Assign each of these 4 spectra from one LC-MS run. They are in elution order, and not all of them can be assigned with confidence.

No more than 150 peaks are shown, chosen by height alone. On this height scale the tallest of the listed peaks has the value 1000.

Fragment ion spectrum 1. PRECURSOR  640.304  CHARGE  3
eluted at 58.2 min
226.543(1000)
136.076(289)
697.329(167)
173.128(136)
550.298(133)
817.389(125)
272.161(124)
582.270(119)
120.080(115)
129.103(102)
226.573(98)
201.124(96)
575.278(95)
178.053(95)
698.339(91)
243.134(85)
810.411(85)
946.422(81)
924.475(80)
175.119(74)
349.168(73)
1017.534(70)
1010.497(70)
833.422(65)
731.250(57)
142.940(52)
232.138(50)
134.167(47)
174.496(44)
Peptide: HLDLAM[Oxidation]IYENQDEVGR
Confidence: 99%
PTMs: oxidation on M6
Formula: C81H127N23O29S
Calculated monoisotopic mass: 1917.8891 Da
Bonds covered: 8 of 15
From protein: NADP-dependent oxidoreductase domain-containing protein (FOMPIDRAFT_1022858, S8EC24)
Peak assignments: immonium Y 136.076, b_6 697.329, b_5 550.298, y_7 817.389, y_5 575.278, b_6+i 698.339, b_7 810.411, y_8 946.422, y_1 175.119, b_6²⁺ 349.168, y_2 232.138

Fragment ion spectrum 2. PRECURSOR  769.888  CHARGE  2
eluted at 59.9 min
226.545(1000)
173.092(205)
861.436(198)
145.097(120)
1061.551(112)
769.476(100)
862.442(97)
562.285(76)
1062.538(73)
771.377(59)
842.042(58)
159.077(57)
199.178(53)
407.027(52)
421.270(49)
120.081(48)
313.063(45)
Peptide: TAASFSLGLEGAETGK
Confidence: 90%
PTMs: none
Formula: C66H107N17O25
Calculated monoisotopic mass: 1537.7624 Da
Bonds covered: 4 of 15
From protein: glutamate--tRNA ligase (FOMPIDRAFT_1025810, S8DS14)
Peak assignments: b_2 173.092, y_9 861.436, a_2 145.097, y_11 1061.551, y_9+i 862.442, y_6 562.285, immonium F 120.081

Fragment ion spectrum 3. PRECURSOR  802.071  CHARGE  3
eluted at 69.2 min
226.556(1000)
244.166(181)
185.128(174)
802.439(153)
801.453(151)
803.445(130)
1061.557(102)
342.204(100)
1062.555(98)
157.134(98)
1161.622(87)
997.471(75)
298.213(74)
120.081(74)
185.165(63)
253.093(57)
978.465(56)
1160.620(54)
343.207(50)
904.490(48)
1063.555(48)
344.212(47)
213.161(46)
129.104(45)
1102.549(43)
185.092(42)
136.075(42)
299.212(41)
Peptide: AILLYAGRDATEEFNMLHDPK
Confidence: 60%
Runners-up: anything else [40%]
Peak assignments: y_2 244.166, b_2 185.128, a_2 157.134, y_17²⁺ 997.471, b_3 298.213, immonium F 120.081, y_1-H2O 129.104, immonium Y 136.075

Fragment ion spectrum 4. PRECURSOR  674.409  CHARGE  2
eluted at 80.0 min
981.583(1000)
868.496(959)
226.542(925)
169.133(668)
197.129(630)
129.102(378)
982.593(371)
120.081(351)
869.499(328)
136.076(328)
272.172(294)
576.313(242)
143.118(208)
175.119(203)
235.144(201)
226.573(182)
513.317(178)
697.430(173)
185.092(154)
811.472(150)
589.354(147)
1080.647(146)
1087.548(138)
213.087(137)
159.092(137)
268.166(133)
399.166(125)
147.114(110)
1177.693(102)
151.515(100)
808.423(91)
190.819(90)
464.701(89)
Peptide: GLPVLGNALQIPR
Confidence: 99%
PTMs: none
Formula: C61H106N18O16
Calculated monoisotopic mass: 1346.8034 Da
Bonds covered: 9 of 12
From protein: Cytochrome P450 (FOMPIDRAFT_1023064, S8E9Z2)
Peak assignments: y_9 981.583, y_8 868.496, PV-CO internal 169.133, PV internal 197.129, y_9+i 982.593, y_8+i 869.499, y_2 272.172, a_2 143.118, y_1 175.119, y_4 513.317, y_6 697.430, y_7 811.472, y_11²⁺ 589.354, y_10 1080.647, b_3 268.166, y_11 1177.693

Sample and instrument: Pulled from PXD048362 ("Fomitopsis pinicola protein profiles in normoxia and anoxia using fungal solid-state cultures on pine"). Sample species: Fomitopsis pinicola. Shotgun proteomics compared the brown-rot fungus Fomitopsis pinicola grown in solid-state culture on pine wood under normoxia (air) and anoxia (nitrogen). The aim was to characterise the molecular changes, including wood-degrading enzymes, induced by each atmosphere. Proteolysis was carried out with trypsin. Spectrometer: Orbitrap Exploris 480.